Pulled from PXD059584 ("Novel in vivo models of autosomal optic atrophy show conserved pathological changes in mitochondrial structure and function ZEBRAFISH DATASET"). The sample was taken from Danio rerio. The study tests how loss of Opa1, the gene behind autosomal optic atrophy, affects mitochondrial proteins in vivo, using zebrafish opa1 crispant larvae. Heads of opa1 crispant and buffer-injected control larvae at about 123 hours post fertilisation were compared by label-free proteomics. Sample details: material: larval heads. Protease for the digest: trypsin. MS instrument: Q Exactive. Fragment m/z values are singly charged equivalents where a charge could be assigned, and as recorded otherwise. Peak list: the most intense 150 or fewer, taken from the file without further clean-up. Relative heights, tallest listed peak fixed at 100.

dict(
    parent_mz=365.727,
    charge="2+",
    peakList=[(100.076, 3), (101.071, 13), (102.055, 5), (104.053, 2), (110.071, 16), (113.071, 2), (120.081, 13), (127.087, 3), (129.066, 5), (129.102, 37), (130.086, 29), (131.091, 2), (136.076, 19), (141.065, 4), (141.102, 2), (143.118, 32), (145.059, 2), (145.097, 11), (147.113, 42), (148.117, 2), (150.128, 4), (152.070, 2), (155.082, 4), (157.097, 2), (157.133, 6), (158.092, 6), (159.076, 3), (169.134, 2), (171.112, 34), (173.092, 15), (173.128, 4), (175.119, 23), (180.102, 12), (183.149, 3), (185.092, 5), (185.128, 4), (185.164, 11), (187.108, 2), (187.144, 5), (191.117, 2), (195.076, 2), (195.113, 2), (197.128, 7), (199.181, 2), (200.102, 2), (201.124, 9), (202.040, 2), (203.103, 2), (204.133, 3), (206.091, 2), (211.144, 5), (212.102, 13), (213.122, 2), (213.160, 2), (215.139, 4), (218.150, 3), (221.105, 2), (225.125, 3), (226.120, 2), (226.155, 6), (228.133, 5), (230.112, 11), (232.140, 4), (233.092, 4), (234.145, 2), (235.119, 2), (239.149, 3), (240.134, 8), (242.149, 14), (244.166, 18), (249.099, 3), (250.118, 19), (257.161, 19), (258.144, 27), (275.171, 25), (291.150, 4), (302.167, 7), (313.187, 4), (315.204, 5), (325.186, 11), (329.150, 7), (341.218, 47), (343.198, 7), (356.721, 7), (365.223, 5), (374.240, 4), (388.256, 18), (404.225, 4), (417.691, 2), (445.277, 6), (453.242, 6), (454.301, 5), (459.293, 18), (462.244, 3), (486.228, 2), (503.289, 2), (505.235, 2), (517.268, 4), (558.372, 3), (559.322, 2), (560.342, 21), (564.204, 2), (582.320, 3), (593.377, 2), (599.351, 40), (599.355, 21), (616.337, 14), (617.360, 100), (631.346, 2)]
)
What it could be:
* LGTALQK, probability 0.98
PTMs: none
Molecular formula: C32H59N9O10
Bond coverage: 6 of 6
Neutral mass: 729.439 Da
Order taken from the database: none
Peak assignments: 101.071 is Q immonium | 129.102 is y1-H2O | 130.086 is y1-NH3 | 131.091 is y1-NH3 isotope | 141.065 is int GT-H2O | 143.118 is a2 | 145.097 is int TA-CO | 147.113 is y1 | 148.117 is y1 isotope | 155.082 is int TA-H2O | 157.133 is int AL-CO | 159.076 is int GT | 171.112 is b2 | 173.092 is int TA | 185.128 is int AL | 212.102 is int GTA-H2O | 230.112 is int GTA | 242.149 is int LQ | 244.166 is a3 | 257.161 is y2-H2O | 258.144 is y2-NH3 | 275.171 is y2 | 313.187 is int ALQ | 315.204 is a4 | 325.186 is b4-H2O | 343.198 is b4 | 356.721 is parent-H2O²⁺ | 388.256 is y3 | 459.293 is y4 | 560.342 is y5 | 599.351 is y6-H2O | 617.360 is y6